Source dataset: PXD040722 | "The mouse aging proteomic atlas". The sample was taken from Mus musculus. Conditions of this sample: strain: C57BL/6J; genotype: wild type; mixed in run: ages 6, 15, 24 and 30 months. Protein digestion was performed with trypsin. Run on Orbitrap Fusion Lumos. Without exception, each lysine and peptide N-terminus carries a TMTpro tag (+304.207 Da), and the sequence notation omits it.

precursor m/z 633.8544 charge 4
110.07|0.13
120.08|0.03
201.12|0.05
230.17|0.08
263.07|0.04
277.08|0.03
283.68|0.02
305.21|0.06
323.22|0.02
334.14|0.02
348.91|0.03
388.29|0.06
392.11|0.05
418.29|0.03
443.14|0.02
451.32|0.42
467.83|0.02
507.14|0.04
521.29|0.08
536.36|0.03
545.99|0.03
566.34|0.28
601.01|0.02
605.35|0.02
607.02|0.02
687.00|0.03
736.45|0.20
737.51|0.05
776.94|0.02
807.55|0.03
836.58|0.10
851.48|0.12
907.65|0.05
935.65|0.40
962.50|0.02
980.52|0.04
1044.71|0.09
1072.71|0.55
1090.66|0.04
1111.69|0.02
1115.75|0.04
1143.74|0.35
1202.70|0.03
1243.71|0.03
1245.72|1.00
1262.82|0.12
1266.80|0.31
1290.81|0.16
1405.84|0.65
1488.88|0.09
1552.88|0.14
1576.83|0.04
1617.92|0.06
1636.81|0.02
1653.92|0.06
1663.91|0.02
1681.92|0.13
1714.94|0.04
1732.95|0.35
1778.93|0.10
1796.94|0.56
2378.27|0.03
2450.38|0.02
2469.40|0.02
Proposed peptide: KVVHAFDM(ox)EDLGDK [0.99]
Elemental formula: C94[13C]21H185N21[15N]6O33S | Mass error: +0.4 ppm | Explained intensity: 72% | Protein match: CDGSH iron-sulfur domain-containing protein 1 (Cisd1, Q91WS0) | Position in protein: 55-68 | Precursor neutral mass: 2531.388 Da
Peak labels:
110.07|0.13 imm. H
120.08|0.03 imm. F
201.12|0.05 ?
230.17|0.08 ?
263.07|0.04 int DM(ox)
277.08|0.03 int M(ox)E
283.68|0.02 y2^2
305.21|0.06 tag ion
323.22|0.02 ?
334.14|0.02 int AFD
348.91|0.03 ?
388.29|0.06 ?
392.11|0.05 int DM(ox)E
418.29|0.03 ?
443.14|0.02 ?
451.32|0.42 y1
467.83|0.02 ?
507.14|0.04 int DM(ox)ED
521.29|0.08 ?
536.36|0.03 ?
545.99|0.03 ?
566.34|0.28 y2
601.01|0.02 ?
605.35|0.02 y3-18
607.02|0.02 ?
687.00|0.03 ?
736.45|0.20 y4
737.51|0.05 b1
776.94|0.02 b8^2
807.55|0.03 ?
836.58|0.10 b2
851.48|0.12 y5
907.65|0.05 a3
935.65|0.40 b3
962.50|0.02 y6-18
980.52|0.04 y6
1044.71|0.09 a4
1072.71|0.55 b4
1090.66|0.04 ?
1111.69|0.02 ?
1115.75|0.04 a5
1143.74|0.35 b5
1202.70|0.03 ?
1243.71|0.03 ?
1245.72|1.00 ?
1262.82|0.12 a6
1266.80|0.31 ?
1290.81|0.16 b6
1405.84|0.65 b7
1488.88|0.09 b8-64
1552.88|0.14 b8
1576.83|0.04 ?
1617.92|0.06 b9-64
1636.81|0.02 ?
1653.92|0.06 a9
1663.91|0.02 b9-18
1681.92|0.13 b9
1714.94|0.04 ?
1732.95|0.35 b10-64
1778.93|0.10 b10-18
1796.94|0.56 b10
2378.27|0.03 ?
2450.38|0.02 ?
2469.40|0.02 ?